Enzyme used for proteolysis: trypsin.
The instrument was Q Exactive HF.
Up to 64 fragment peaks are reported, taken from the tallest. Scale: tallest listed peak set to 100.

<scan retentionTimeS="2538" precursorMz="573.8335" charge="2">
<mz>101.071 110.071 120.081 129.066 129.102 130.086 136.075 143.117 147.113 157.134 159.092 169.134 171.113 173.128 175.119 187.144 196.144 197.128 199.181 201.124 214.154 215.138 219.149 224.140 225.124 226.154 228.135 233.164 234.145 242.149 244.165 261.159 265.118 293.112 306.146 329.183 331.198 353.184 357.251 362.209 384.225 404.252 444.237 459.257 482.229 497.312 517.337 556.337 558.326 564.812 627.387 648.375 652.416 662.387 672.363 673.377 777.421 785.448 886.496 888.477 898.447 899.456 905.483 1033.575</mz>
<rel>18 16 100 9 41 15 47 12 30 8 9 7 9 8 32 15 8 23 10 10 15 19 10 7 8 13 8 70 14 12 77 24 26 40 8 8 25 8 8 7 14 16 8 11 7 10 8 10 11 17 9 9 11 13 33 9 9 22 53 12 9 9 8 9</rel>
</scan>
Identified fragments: 147.113 y1+ +K, 244.165 y2+ +P, 331.198 y3+ +S, 459.257 y4+ +Q, 558.326 y5+ +V, 672.363 y6+ +N, 785.448 y7+ +L, 886.496 y8+ +T, 1033.575 y9+ +F, 261.159 b2+ +LF, 362.209 b3+ +T, 129.102 y1-H2O+, 130.086 y1-NH3+, 226.154 y2-H2O+, 384.225 y7-H2O++, 233.164 a2+, 187.144 TL-CO internal, 197.128 TL-H2O internal, 215.138 TL internal, 228.135 LN internal, 329.183 TLN internal, 101.071 immonium Q, 120.081 immonium F
Call: LFTLNVQSPK, probability 90%
Formula: C53H87N13O15; Calculated mass: 1145.6445 Da; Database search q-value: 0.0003; Neutral mass: 1145.652 Da; Residues whose order the peaks leave open: none